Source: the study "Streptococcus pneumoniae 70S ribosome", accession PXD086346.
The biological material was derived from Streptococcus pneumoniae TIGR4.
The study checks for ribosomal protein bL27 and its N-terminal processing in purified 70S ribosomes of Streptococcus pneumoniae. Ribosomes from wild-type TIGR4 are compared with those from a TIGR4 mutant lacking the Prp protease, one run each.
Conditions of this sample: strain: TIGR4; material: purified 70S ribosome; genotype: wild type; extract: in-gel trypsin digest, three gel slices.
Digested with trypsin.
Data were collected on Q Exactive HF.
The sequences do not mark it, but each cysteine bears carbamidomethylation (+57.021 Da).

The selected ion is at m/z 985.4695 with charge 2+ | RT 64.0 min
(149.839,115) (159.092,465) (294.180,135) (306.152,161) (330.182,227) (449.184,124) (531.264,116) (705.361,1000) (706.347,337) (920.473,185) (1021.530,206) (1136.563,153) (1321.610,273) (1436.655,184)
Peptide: LSFWDGQDTSKPAENFK
Estimated confidence: 90%
Other contenders: -
Modified residues: none
Monoisotopic mass: 1968.9218 Da
Share of listed intensity explained: 73%
Backbone bonds with an ion: 6 of 16
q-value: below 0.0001
Protein: Oligopeptide-binding protein AliA (aliA, P35592)
Protein positions: 251-267
Species: Streptococcus pneumoniae
Order taken from the database: L1-W4, D5-Q7, S10-K11, P12-N15, F16-K17
Marked peaks:
| m/z | ion |
|---|---|
| 705.361 | y6 |
| 159.092 | imm. W |
| 330.182 | b3-H2O |
| 1021.530 | y9 |
| 920.473 | y8 |
| 1436.655 | y13 |
| 1136.563 | y10 |
| 294.180 | y2 |
| 449.184 | internal FWD |